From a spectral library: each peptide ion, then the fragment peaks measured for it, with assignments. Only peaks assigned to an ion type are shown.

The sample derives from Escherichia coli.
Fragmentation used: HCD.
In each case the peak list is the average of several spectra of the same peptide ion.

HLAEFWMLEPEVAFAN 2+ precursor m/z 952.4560
peak(110.071, 85) <Imm-H>
peak(120.081, 859) <Imm-F>
peak(133.061, 319) <y1>
peak(187.071, 199) <y2-NH3>
peak(204.098, 271) <y2>
peak(251.150, 197) <b2>
peak(290.149, 83) <internal-AFA>
peak(326.171, 513) <internal-PEV>
peak(351.166, 77) <y3>
peak(397.207, 298) <internal-PEVA>
peak(544.277, 74) <internal-PEVAF>
peak(579.277, 78) <b9 2+>
peak(598.295, 85) <b5>
peak(747.367, 200) <y7>
peak(756.373, 72) <a6>
peak(784.375, 345) <b6>
peak(915.416, 388) <b7>
peak(1028.500, 534) <b8>
peak(1157.546, 999) <b9>
peak(1383.627, 171) <b11>
ID confidence: 99%

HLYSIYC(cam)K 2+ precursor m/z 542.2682
peak(84.081, 231) <Imm-K-NH3>
peak(86.097, 347) <Imm-L/I>
peak(110.072, 999) <Imm-H>
peak(129.102, 211) <y1-H2O>
peak(130.086, 116) <y1-NH3>
peak(133.043, 149) <Imm-C(cam)>
peak(136.076, 187) <Imm-Y>
peak(147.112, 121) <y1>
peak(201.124, 14) <internal-SI>
peak(223.155, 348) <a2>
peak(251.150, 337) <b2>
peak(289.132, 19) <y2-H2O>
peak(307.142, 236) <y2>
peak(324.100, 36) <internal-YC(cam)>
peak(396.202, 50) <b3-H2O>
peak(414.213, 36) <b3>
peak(470.204, 87) <y3>
peak(501.244, 21) <b4>
peak(596.319, 54) <b5-H2O>
peak(614.330, 35) <b5>
peak(670.324, 33) <y5>
peak(833.385, 118) <y6>
peak(834.377, 15) <y6 13C>
peak(946.468, 42) <y7>
ID confidence: 99%